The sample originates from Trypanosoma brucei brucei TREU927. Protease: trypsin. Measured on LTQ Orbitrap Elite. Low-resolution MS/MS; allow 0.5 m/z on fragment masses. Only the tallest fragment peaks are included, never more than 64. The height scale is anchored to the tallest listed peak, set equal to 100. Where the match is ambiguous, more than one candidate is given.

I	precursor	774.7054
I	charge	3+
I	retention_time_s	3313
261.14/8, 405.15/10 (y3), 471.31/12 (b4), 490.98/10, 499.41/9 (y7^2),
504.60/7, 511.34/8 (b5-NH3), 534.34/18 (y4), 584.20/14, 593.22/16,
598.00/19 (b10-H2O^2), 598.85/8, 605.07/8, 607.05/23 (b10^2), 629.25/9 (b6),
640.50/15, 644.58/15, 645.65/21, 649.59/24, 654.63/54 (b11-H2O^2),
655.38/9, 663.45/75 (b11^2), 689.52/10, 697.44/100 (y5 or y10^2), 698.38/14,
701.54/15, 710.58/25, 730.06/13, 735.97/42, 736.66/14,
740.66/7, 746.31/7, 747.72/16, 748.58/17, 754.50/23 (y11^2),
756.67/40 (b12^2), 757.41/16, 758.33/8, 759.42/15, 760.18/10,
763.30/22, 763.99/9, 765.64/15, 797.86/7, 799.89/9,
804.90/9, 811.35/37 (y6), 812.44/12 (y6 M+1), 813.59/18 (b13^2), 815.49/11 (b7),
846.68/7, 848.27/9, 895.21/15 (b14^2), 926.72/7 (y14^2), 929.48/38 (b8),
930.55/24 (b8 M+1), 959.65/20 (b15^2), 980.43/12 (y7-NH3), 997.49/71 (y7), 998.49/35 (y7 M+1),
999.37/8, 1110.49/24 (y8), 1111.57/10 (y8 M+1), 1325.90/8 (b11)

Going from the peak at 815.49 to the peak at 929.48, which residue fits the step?
The gap amounts to 113.99; the matching residue is asparagine (N) at residue mass 114.04.

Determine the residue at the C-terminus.
R = arginine.

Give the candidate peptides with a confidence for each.
  RSVQGTWNPWLWNYETER (prob. 0.99)

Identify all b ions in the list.
b4, b6, b7, b8, b10, b11, b12, b13, b14 and b15.

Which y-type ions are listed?
y3, y4, y6, y7, y8, y11 and y14.

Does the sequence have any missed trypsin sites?
1 found, after R1.

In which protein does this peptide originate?
Large ribosomal subunit protein mL43 (Tb04.3I12.430, Q583E5), residues 107 to 124.